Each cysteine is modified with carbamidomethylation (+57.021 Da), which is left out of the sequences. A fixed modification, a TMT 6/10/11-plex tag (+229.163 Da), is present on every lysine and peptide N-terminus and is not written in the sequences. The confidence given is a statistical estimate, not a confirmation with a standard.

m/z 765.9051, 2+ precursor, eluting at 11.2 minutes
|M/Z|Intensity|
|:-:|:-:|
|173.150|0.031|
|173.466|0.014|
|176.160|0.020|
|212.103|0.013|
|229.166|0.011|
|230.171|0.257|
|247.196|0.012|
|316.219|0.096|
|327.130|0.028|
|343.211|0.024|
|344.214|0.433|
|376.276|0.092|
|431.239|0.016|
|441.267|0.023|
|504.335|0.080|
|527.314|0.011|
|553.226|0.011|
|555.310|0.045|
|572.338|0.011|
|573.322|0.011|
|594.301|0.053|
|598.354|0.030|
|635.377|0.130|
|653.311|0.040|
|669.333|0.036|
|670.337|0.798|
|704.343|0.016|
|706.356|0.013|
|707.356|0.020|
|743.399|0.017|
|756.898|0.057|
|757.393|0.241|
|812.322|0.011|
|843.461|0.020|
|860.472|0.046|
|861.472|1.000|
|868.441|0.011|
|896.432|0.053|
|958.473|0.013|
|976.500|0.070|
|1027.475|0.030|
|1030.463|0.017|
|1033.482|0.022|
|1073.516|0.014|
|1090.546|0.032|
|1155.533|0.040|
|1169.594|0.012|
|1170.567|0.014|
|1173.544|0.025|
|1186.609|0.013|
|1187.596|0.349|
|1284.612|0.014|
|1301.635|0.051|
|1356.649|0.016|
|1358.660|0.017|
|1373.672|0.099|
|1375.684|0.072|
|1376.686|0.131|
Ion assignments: y1 +K = 376.28; y2 +Q = 504.34; y3 +M = 635.38; y5 +PE = 861.47; y5++ = 431.24; y6 +D = 976.50; y7 +N = 1090.55; y8 +P = 1187.60; y8++ = 594.30; b1 +N = 344.21; b2 +P = 441.27; b3 +N = 555.31; b4 +D = 670.34; b6 +PE = 896.43; b7 +M = 1027.48; b8 +Q = 1155.53; y5-H2O = 843.46; y7-NH3 = 1073.52; y8-H2O = 1169.59; y8-NH3 = 1170.57; b4-NH3 = 653.31; a1 = 316.22; a3 = 527.31; a6 = 868.44; p-H2O++ = 756.90; p-NH3++ = 757.39; int PN = 212.10; int PND = 327.13; int PNDPE = 553.23; tag ion = 230.17
Potential peptides:
- NPNDPEMQK (99%)
Modifications: only the fixed ones
Error: +2.8 ppm
Intensity explained: 83%
Observed mass: 1529.796 Da
Residues the ladder does not order: P5-E6

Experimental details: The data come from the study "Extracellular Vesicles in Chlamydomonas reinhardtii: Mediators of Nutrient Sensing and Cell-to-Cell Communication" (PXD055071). This one is from Chlamydomonas reinhardtii. The enzyme used for digestion was trypsin. Note that the data were acquired on Orbitrap Fusion with HCD fragmentation.